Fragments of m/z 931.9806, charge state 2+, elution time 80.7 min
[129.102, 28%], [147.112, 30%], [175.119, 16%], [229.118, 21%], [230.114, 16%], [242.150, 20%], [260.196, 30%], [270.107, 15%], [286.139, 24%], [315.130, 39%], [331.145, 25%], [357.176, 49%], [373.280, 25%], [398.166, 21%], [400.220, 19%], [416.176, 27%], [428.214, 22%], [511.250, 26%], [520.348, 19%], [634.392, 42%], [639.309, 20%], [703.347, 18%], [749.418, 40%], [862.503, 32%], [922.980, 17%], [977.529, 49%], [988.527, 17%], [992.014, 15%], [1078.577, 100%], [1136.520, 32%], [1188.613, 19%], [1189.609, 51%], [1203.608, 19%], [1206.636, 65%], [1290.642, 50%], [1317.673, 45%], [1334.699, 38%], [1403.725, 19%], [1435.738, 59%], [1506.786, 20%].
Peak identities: y1+ +K 147.11; y2+ +L 260.20; y3+ +L 373.28; y4+ +F 520.35; y5+ +N 634.39; y6+ +D 749.42; y7+ +I 862.50; y8+ +D 977.53; y9+ +T 1078.58; y10+ +Q 1206.64; y11+ +Q 1334.70; y12+ +T 1435.74; y13+ +A 1506.79; b3+ +AGI 242.15; b4+ +D 357.18; b5+ +A 428.21; y1-H2O+ 129.10; y10-NH3+ 1189.61; y11-NH3+ 1317.67; b6-H2O+ 511.25; b7-H2O+ 639.31; a5+ 400.22; p-H2O++ 922.98; ID internal 229.12; TQ internal 230.11; GID internal 286.14; DATQ internal 416.18
Peptide: AGIDATQQTDIDNFLLK (very strong)
PTMs: none | Chemical formula: C81H131N21O29 | Calculated mass: 1861.9422 Da | Error: +2.4 ppm | Bond coverage: 14 of 16 | Observed mass: 1861.947 Da
Further peaks fit a co-eluting peptide: AVC[Carbamidomethyl]MLSNTTAIAEAWAR (2+, m/z 932.95): y1+ 175.12; b3+ 331.15; y6+ 703.35; y11+ 1203.61; y12+ 1290.64; y13+ 1403.73

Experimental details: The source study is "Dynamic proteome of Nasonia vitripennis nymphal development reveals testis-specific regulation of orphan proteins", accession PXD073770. This sample is of Nasonia vitripennis origin. Digested with trypsin. For these measurements the instrument was Q Exactive HF.